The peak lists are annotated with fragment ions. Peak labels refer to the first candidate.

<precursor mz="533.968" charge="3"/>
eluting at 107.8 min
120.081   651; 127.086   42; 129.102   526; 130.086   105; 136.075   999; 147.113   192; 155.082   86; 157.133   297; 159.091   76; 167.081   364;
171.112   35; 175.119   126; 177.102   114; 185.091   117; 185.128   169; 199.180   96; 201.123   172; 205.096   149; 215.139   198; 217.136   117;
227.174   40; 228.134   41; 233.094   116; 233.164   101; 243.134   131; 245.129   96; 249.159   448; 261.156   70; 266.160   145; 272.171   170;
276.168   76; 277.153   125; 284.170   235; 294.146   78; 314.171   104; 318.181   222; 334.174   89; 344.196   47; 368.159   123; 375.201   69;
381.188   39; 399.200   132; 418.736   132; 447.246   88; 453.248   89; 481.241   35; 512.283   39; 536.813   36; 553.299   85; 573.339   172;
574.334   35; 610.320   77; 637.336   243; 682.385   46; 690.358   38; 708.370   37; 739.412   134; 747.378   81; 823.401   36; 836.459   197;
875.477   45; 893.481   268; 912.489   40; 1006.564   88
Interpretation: unidentified

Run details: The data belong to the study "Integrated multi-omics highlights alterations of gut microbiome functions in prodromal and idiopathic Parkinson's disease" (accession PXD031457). The sample: organism: human gut metagenome; material: feces. Peptides were produced with trypsin as the protease. The measurements were made on Q Exactive HF.